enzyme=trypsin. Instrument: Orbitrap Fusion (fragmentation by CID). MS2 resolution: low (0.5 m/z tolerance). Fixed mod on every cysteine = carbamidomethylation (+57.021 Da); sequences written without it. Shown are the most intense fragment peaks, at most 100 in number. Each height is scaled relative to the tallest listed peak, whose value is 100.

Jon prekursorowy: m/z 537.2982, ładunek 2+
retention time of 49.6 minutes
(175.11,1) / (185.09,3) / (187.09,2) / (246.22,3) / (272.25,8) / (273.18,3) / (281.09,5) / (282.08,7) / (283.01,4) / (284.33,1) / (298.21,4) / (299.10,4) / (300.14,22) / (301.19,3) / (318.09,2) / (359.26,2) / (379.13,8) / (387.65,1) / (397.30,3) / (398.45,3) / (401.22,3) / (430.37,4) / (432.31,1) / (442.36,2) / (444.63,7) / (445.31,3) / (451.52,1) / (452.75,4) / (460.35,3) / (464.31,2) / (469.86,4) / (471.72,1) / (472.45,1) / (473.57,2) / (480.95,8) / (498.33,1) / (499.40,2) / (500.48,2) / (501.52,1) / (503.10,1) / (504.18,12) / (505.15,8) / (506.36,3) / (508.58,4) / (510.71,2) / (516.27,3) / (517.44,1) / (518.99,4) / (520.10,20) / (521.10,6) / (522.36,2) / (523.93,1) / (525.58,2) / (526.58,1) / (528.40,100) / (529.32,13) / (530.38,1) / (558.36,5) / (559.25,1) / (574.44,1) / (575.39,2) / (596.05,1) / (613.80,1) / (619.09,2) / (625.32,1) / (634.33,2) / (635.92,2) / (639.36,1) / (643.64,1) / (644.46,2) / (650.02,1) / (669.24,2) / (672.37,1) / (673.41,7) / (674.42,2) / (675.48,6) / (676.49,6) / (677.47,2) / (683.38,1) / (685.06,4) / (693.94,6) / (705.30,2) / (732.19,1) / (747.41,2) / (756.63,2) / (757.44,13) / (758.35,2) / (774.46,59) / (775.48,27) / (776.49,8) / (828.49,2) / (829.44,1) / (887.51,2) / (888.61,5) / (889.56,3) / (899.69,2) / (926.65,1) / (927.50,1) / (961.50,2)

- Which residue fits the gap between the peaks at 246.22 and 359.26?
  The observed gap, 113.04, agrees with the residue mass of leucine or isoleucine (L/I), 113.08.

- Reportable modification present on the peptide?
  No, there is none to report.

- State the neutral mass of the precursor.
  Evaluating 2 × (m/z − 1.00728) gives 1072.582 Da.

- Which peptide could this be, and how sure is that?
  LWTDQALAR
Confidence: 0.99

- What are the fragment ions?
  {"246.22": "y2", "272.25": "a2", "282.08": "b2-18", "300.14": "b2", "359.26": "y3", "401.22": "b3", "430.37": "y4", "516.27": "b4", "517.44": "b4 isotope", "528.40": "parent-18^2", "558.36": "y5", "559.25": "y5 isotope", "673.41": "y6", "674.42": "y6 isotope", "757.44": "y7-17", "758.35": "y7-17 isotope", "774.46": "y7", "775.48": "y7 isotope", "828.49": "b7", "829.44": "b7 isotope"}

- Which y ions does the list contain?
  y2, y3, y4, y5, y6 and y7.

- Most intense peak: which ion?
  The peak at m/z 528.40 comes from parent-18^2, that is, the whole peptide after loss of water.